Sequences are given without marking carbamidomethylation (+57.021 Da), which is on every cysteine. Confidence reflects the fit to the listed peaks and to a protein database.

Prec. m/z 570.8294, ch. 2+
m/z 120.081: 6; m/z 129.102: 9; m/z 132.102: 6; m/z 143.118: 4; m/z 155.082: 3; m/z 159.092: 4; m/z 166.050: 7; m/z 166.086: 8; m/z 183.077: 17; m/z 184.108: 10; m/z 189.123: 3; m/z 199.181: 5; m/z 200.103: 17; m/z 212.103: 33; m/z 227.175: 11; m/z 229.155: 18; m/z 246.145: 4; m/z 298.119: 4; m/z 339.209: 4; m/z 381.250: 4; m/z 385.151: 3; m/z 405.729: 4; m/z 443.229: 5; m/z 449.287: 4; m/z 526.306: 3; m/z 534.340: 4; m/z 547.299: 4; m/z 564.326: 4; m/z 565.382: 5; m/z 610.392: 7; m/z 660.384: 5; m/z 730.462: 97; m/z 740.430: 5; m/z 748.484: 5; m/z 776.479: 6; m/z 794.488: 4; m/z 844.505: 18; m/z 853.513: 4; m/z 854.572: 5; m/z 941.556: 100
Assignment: AQPNPVRIVF
ID confidence: firm
Modifications: none; Molecular formula: C53H85N15O13; Calculated monoisotopic mass: 1139.6451 Da; Precursor mass error: -0.8 ppm; Backbone bonds with an ion: 5 of 9; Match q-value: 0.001; Residues whose order the peaks leave open: A1-Q2, P5-V6, R7-V9
Interpreted peaks: y8 = 941.556; y6 = 730.462; int. PN = 212.103; y7 = 844.505; b2 = 200.103; b2-NH3 = 183.077; int. PN-CO = 184.108; y1 = 166.086; F immonium = 120.081; int. PVRIV = 565.382; int. PNPVR = 564.326; y4 = 534.340

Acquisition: Taxon: Caenorhabditis elegans. Conditions of this sample: strain: syp-4::ha(ie29); gfp::cosa-1(meIs8); genotype: HA-tagged SYP-4, GFP-tagged COSA-1; material: meiotic nuclei from germline; time: young adult (48 hours after L1); medium: peptone-enriched nematode growth medium with E. coli OP50; treatment: bait: anti-HA antibody (SYP-4::HA); extract: anti-HA immunoprecipitation, in-gel digestion. The enzyme used for digestion was chymotrypsin.